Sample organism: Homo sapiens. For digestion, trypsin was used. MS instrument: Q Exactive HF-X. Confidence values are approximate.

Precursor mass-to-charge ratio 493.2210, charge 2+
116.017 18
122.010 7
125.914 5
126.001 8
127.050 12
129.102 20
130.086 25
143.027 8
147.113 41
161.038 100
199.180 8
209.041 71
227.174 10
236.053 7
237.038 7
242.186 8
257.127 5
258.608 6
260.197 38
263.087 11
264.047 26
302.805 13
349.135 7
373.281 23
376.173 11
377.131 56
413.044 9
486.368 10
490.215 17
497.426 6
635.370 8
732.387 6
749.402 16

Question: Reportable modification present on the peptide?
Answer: Yes, the peptide is modified: methylthio (MMTS) blocking on C2 and methylthio (MMTS) blocking on C4.

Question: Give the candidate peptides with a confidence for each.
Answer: SC(mmts)NC(mmts)LLLK
Probability correct: 0.99

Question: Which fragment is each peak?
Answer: 209.041 (a2), 377.131 (NC(mmts)L internal), 147.113 (y1), 260.197 (y2), 130.086 (y1-NH3), 373.281 (y3), 129.102 (y1-H2O), 490.215 (NC(mmts)LL internal), 749.402 (y6), 376.173 (C(mmts)LL internal), 486.368 (y4), 413.044 (C(mmts)NC(mmts) internal), 635.370 (y5), 242.186 (y2-H2O), 237.038 (b2), 732.387 (y6-NH3)

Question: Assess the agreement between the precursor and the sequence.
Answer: +1.0 ppm, based on a calculated m/z of 493.2205.

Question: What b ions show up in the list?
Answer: b2.